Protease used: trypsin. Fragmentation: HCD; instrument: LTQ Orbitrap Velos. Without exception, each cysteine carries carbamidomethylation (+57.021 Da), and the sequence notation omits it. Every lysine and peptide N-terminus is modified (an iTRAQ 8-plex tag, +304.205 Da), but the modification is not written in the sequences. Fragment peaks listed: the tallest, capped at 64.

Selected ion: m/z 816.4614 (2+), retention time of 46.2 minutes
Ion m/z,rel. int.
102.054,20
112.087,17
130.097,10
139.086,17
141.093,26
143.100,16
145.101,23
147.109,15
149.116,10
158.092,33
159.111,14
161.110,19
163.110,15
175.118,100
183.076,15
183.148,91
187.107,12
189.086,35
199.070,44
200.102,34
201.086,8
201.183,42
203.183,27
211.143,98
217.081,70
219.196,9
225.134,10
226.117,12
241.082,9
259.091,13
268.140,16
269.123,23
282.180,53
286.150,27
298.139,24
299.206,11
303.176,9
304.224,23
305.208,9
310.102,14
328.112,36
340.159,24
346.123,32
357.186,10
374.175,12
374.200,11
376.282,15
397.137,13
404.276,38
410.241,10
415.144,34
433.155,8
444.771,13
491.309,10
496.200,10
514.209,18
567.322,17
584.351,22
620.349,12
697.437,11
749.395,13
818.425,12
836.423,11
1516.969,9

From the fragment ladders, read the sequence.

Precursor: m/z 816.4614; charge: 2+; neutral mass: 1630.908 Da.

Series: y; read from: C-terminus; start: water plus a proton (19.018):
y1 175.118: +156.100 = R
y2 303.176: +128.058 = Q
y 584.351: +281.175 = residues left unassigned
y 697.437: +113.086 = L/I
Mass difference, last y ion to MH+: 934.48 = residues left unassigned

b ladder as read from the N-terminus, with a proton (1.007) as the base:
b1 404.276: +403.269 = V with the terminal +304.21
b2 491.309: +87.033 = S
b3 620.349: +129.040 = E
b4 749.395: +129.046 = E
b5 836.423: +87.028 = S

Joining the ladders at b 836.423 and y 697.437: 99.06 = V

That gives VSEESVL<281.175>QR; these steps do not settle the rest. L is written for L/I.

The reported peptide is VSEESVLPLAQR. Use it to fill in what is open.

- PLA: calculated 281.174, observed 281.175
The whole peptide comes to 1630.920 Da, against 1630.908 measured.

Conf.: confident
Peaks accounted for: 102.054: imm. E, 112.087: imm. R-NH3, 158.092: y1-NH3, 175.118: y1, 282.180: int. PLA, 286.150: y2-NH3, 303.176: y2, 305.208: tag ion, 328.112: int. SEE-H2O, 346.123: int. SEE, 357.186: y3-NH3, 376.282: a1, 404.276: b1, 410.241: int. PLAQ, 433.155: int. SEES, 491.309: b2, 567.322: y5-NH3, 584.351: y5, 620.349: b3, 697.437: y6, 749.395: b4, 818.425: b5-H2O, 836.423: b5